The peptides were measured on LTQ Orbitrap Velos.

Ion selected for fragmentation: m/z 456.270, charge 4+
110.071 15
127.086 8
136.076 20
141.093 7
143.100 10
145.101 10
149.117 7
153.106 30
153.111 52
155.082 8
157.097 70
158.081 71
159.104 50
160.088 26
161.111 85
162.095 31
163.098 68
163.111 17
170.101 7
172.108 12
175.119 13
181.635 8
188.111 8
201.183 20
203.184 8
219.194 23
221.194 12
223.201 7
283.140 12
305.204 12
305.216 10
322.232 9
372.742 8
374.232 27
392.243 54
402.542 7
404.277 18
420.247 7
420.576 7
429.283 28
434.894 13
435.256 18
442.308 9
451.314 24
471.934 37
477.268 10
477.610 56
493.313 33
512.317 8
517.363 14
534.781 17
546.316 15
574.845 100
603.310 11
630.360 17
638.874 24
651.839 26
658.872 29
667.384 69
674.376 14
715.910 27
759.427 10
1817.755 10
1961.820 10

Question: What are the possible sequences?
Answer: [iTRAQ8plex]-SPGQYQIHK[iTRAQ8plex]R, secure

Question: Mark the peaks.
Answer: 110.07 is H immonium | 136.08 is Y immonium | 175.12 is y1 | 283.14 is internal PGQ | 305.22 is tag ion | 372.74 is y3^2 | 392.24 is b1 | 429.28 is y4^2 | 477.61 is y9^3 | 493.31 is y5^2 | 546.32 is b3 | 574.85 is y6^2 | 630.36 is y7-NH3^2 | 638.87 is y7^2 | 658.87 is y8-NH3^2 | 667.38 is y8^2 | 674.38 is b4 | 715.91 is y9^2

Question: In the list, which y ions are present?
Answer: y1, y3, y4, y5, y6, y7, y8 and y9.

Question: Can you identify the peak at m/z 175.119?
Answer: At m/z 175.119: y1, corresponding to the last residue (R), charge 1+.

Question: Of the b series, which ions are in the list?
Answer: b1, b3 and b4.